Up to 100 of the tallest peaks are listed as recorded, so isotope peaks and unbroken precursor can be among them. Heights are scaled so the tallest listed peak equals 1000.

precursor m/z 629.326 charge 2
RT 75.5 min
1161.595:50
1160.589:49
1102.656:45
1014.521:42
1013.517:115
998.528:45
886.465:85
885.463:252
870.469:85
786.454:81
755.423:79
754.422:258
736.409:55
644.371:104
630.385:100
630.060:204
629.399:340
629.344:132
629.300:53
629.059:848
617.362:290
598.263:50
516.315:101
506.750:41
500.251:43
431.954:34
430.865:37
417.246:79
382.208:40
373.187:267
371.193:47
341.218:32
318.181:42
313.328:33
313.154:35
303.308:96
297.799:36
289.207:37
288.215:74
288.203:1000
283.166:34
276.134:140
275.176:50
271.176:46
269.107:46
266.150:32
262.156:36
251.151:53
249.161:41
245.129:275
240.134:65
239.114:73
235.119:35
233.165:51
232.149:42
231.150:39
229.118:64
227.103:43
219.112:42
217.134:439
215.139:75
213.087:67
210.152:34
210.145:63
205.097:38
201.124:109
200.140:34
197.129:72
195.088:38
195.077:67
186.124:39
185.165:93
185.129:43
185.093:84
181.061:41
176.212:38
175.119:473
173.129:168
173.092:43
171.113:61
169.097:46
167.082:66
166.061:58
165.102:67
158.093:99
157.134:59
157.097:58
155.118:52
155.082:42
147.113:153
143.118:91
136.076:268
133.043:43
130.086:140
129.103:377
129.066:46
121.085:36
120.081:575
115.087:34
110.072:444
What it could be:
  PFQMHTVELR, 99%
Elemental formula: C56H88N16O15S
Matched intensity: 50%
Cleavages seen: 9 of 9
Organism: Mus musculus
Termini: one end was not made by the enzyme
Order not shown by the fragments: none
Assignments: 110.072 = immonium H, 120.081 = immonium F, 121.085 = immonium F 13C, 158.093 = y1-NH3, 173.129 = internal-TV-CO, 175.119 = y1, 201.124 = internal-TV, 217.134 = a2, 229.118 = internal-VE, 239.114 = internal-HT, 245.129 = b2, 269.107 = internal-MH, 271.176 = y2-NH3, 276.134 = internal-FQ, 288.203 = y2, 289.207 = y2 13C, 373.187 = b3, 417.246 = y3, 516.315 = y4, 617.362 = y5, 736.409 = y6-H2O, 754.422 = y6, 755.423 = y6 13C, 885.463 = y7, 886.465 = y7 13C, 1013.517 = y8, 1014.521 = y8 13C, 1160.589 = y9, 1161.595 = y9 13C

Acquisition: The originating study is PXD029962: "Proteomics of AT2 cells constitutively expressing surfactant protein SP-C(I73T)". Source species: Mus musculus. Sample details: strain: C57BL/6J; material: isolated lung alveolar type 2 cells; genotype: wild type (WT/CreERT). Proteins were digested with trypsin. Fragmentation was carried out by HCD, with Q Exactive HF as the instrument.